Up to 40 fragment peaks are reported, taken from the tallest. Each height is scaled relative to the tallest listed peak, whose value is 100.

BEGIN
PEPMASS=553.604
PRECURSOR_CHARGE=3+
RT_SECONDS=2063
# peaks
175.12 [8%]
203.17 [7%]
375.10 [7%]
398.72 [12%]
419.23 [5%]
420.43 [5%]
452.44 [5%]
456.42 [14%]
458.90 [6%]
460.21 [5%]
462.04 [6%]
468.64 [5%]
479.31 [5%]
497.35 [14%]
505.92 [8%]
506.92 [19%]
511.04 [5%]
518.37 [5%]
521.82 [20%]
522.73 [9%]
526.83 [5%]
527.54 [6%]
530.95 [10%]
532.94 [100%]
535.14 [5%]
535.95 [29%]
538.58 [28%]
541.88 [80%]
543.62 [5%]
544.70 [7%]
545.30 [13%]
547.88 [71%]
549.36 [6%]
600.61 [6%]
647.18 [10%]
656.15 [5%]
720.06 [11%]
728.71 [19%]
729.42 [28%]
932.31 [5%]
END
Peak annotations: 419.23 y3 +EDR, 647.18 y5 +VE, 458.90 y8^2+ +PAT, 728.71 y13^2+, 203.17 b2 +TT, 460.21 b4 +TR, 456.42 b9^2+, 506.92 b10^2+ +T, 720.06 y13-H2O^2+
Peptide candidates:
* TTTRPEGPATVEEDR (secure)
Elemental formula: C67H111N21O28 | Bonds covered: 6 of 14 | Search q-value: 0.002 | Protein match: phenylalanine--tRNA ligase (PAPYR_881, A0ABQ8UT16)

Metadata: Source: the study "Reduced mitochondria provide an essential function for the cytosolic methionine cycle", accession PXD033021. Sample source (organism): Paratrimastix pyriformis. Sample details: material: cells; tmt channels: differential centrifugation subcellular fractions (LOPIT). The protein sample was treated with trypsin for digestion. Acquisition: CID on Orbitrap Fusion. The fragment scans are low resolution (about ±0.5 m/z).